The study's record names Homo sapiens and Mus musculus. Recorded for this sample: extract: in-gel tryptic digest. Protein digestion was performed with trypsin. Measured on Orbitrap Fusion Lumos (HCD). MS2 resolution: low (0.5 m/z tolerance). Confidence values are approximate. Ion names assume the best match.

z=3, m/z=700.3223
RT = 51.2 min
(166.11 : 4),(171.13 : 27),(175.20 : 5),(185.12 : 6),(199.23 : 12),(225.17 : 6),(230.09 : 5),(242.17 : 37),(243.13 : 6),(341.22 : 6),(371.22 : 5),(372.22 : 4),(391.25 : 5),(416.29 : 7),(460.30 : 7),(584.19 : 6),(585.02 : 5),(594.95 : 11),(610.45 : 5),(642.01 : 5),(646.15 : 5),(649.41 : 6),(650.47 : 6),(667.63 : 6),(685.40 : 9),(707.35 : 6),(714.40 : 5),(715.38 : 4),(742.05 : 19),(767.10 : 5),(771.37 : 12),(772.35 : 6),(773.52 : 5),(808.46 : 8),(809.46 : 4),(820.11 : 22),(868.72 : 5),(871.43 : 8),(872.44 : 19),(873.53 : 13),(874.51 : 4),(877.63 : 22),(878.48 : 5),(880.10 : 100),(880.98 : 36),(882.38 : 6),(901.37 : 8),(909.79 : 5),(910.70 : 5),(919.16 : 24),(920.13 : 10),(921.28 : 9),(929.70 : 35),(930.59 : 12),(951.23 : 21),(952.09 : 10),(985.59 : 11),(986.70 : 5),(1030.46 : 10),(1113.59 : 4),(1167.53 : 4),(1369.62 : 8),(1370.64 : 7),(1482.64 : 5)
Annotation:
171.13: a2+
175.20: y1+
199.23: b2+
416.29: y3+
584.19: y8++
642.01: y9++
685.40: y10++
742.05: y11++
820.11: y13++
877.63: y14++
901.37: y6+
951.23: y15++
1030.46: y7+
1167.53: y8+
1369.62: y10+
1370.64: y10+ iso1
1482.64: y11+
Sequences that fit:
#1 VVM(+15.99)DGVISDHEC(+125.05)QELQR, 0.99
Modified residues: oxidation on M3 and N-ethylmaleimide on C12
Bond coverage: 11 of 16
Protein: Prolyl 3-hydroxylase 1 (P3H1, Q32P28)
Protein's organism: Homo sapiens
Residues the ladder does not order: G5-V6, C12-E14, L15-Q16